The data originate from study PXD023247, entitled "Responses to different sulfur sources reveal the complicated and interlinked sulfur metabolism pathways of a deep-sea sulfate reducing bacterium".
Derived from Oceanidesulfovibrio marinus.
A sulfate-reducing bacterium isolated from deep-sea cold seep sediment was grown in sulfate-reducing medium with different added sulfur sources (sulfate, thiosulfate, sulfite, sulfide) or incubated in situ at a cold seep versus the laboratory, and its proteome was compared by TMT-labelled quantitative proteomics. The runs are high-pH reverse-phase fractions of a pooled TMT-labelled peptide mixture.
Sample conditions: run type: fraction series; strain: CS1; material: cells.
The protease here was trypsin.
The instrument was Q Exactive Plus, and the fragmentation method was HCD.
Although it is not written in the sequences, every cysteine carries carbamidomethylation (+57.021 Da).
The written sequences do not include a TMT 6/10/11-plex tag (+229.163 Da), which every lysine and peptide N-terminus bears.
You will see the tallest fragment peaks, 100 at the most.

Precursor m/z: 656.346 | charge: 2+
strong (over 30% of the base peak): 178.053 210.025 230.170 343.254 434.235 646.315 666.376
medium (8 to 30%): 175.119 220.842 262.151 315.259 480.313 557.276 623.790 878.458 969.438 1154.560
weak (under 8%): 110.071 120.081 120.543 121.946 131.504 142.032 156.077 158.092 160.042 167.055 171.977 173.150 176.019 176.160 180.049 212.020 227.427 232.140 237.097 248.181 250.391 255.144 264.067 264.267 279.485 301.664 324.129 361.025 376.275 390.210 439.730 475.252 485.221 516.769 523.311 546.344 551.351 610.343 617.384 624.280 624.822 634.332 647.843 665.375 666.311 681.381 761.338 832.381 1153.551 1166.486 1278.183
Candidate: IHADPDATSR, probability 0.99
Elemental formula: C52[13C]4H91N16[15N]O19 | Share of listed intensity explained: 57% | Bond coverage: 8 of 9 | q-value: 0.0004 | Measured neutral mass: 1310.677 Da
Peak identities: immonium H at 110.071; y1-NH3 at 158.092; y1 at 175.119; intact tag at 230.170; y2 at 262.151; a1 at 315.259; int. HAD at 324.129; b1 at 343.254; y4 at 434.235; b6^2+ at 439.730; b7^2+ at 475.252; b2 at 480.313; y9^2+ at 485.221; b8-H2O^2+ at 516.769; b3 at 551.351; y6 at 646.315; b4 at 666.376; y7 at 761.338; y8 at 832.381; b6 at 878.458; y9 at 969.438